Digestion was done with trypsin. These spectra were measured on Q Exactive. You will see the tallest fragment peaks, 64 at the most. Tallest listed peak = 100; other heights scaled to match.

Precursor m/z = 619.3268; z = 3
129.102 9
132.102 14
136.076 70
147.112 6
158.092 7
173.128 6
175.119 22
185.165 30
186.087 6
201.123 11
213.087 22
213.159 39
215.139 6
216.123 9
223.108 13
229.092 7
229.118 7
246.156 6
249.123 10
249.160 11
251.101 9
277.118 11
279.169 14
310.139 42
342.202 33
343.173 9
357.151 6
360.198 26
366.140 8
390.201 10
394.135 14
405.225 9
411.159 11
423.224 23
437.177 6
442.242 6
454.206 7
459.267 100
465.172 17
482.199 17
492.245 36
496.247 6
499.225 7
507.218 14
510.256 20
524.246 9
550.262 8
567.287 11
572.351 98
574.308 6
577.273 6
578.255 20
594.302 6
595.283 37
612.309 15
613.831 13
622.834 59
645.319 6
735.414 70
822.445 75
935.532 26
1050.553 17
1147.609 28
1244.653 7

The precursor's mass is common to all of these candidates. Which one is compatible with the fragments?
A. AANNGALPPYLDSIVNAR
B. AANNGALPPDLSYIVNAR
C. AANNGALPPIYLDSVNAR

Option B: AANNGALPPDLSYIVNAR. Series b and y, matched ions: 12 for A, 15 for B and 11 for C.

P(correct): 99%
Annotated peaks:
* 136.076 = Imm-Y
* 158.092 = y1-NH3+
* 173.128 = LS-CO internal
* 175.119 = y1+
* 185.165 = IV-CO internal
* 186.087 = AN internal
* 201.123 = LS internal
* 213.087 = PD internal
* 213.159 = IV internal
* 223.108 = SY-CO internal
* 229.092 = NN internal
* 229.118 = DL internal
* 246.156 = y2+
* 251.101 = SY internal
* 310.139 = PPD internal
* 343.173 = y3-NH3+
* 357.151 = ANNG internal
* 360.198 = y3+
* 411.159 = b5-NH3+
* 423.224 = LPPD internal
* 442.242 = y4-NH3+
* 459.267 = y4+
* 482.199 = b6-NH3+
* 499.225 = b6+
* 510.256 = PPDLS internal
* 572.351 = y5+
* 574.308 = y10++
* 594.302 = b7-H2O+
* 595.283 = b7-NH3+
* 612.309 = b7+
* 613.831 = y11-H2O++
* 622.834 = y11++
* 735.414 = y6+
* 822.445 = y7+
* 935.532 = y8+
* 1050.553 = y9+
* 1147.609 = y10+
* 1244.653 = y11+